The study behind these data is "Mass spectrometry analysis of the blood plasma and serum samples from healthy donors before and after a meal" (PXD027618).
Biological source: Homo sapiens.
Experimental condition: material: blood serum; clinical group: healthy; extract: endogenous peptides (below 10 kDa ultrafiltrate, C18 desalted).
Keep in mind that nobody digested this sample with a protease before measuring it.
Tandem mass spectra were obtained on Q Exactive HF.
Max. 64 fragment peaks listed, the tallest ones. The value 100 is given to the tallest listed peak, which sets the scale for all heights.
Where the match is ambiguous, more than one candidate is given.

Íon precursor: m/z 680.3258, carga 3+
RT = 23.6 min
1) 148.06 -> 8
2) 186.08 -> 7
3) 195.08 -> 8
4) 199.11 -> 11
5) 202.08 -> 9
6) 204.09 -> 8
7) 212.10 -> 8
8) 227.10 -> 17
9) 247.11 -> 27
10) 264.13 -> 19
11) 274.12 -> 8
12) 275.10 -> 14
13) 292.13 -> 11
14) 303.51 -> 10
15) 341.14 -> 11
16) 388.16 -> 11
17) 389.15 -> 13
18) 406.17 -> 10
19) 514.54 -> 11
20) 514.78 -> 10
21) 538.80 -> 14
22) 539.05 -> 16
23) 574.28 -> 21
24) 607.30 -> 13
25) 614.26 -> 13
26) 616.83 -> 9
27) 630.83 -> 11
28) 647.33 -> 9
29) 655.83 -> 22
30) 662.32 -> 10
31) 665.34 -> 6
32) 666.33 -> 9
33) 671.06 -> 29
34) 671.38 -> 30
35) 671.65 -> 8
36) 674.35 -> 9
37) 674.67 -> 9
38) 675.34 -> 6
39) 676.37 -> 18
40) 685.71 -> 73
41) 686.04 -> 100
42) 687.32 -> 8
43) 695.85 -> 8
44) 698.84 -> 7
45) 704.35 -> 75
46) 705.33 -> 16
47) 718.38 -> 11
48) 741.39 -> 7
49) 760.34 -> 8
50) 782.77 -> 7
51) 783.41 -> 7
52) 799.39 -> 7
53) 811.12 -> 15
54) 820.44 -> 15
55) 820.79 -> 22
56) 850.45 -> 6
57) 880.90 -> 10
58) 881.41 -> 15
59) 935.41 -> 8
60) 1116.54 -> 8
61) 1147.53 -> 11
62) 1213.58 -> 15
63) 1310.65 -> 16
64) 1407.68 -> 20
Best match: QYNPEPPPPRTHYSNIE (90%)
Modifications: none
Theoretical neutral mass: 2037.9545 Da
Mass error: +0.5 ppm
Protein: Calpain small subunit 1 (CAPNS1, P04632)
Location: 75-91
Taxon: Homo sapiens
Order not shown by the fragments: Q1-Y2, P4-E5, P9-I16
Marked peaks: 148.06 is y1+, 264.13 is a2+, 274.12 is b2-H2O+, 275.10 is b2-NH3+, 292.13 is b2+, 341.14 is internal NPE, 388.16 is b3-H2O+, 389.15 is b3-NH3+, 406.17 is b3+, 607.30 is y10++, 614.26 is b5-H2O+, 655.83 is y11++, 698.84 is b12-H2O++, 704.35 is y12++, 880.90 is b15-H2O++, 881.41 is b15-NH3++, 1116.54 is y9+, 1310.65 is y11+